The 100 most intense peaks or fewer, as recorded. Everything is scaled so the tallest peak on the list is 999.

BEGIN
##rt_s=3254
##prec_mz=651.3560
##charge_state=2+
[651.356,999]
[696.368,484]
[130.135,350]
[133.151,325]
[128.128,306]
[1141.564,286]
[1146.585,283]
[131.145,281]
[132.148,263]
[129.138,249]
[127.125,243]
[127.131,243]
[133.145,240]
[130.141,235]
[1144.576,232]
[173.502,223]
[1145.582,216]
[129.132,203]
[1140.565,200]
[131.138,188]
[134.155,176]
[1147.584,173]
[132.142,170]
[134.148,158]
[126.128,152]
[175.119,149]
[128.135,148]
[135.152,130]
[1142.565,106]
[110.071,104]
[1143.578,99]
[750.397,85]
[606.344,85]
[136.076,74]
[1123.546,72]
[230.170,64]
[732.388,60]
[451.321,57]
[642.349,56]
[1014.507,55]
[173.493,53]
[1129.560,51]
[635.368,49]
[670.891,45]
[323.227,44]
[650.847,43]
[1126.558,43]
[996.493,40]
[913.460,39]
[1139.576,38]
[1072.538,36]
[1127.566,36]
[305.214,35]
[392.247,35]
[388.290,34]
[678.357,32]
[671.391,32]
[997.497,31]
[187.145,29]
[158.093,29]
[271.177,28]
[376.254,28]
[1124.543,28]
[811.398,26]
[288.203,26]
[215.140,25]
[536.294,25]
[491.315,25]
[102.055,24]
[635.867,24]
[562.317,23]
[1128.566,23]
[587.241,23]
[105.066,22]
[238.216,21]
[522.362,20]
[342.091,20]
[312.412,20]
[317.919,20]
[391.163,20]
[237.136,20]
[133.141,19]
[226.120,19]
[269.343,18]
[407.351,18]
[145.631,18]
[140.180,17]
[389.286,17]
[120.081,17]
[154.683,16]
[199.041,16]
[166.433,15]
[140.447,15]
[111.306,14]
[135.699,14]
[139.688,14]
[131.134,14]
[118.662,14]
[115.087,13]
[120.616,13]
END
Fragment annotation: 175.119 is y1 +R, 288.203 is y2 +I, 696.368 is y6, 811.398 is y7 +D, 392.247 is b1 +[TMTpro]-S, 491.315 is b2 +V, 606.344 is b3 +D, 750.397 is b5 +GS, 913.460 is b6 +Y, 1014.507 is b7 +T, 158.093 is y1-NH3, 271.177 is y2-NH3, 678.357 is y6-H2O, 732.388 is b5-H2O, 996.493 is b7-H2O, 642.349 is precursor-H2O^2, 651.356 is precursor^2, 136.076 is imm Y, 305.214 is tag ion, 126.128 is reporter ion, 127.125 is reporter ion, 127.131 is reporter ion, 128.128 is reporter ion, 128.135 is reporter ion, 129.132 is reporter ion, 129.138 is reporter ion, 130.135 is reporter ion, 130.141 is reporter ion, 131.134 is reporter ion, 131.138 is reporter ion, 131.145 is reporter ion, 132.142 is reporter ion, 132.148 is reporter ion, 133.141 is reporter ion, 133.145 is reporter ion, 133.151 is reporter ion, 134.148 is reporter ion, 134.155 is reporter ion, 135.152 is reporter ion, 997.497 is b7-H2O M+1
Candidates: {"[TMTpro]-SVDGSYTIR": "99%"}
Formula: C50[13C]7H93N13[15N]2O19
Monoisotopic mass: 1300.6948 Da
Protein: Vascular cell adhesion protein 1 (Vcam1, P29533)
Location: 648-656
Taxon: Mus musculus

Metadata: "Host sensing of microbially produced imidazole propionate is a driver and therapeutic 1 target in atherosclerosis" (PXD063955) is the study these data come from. Taxon: Mus musculus. The protease used was trypsin. Instrument and fragmentation method: Orbitrap Fusion, HCD.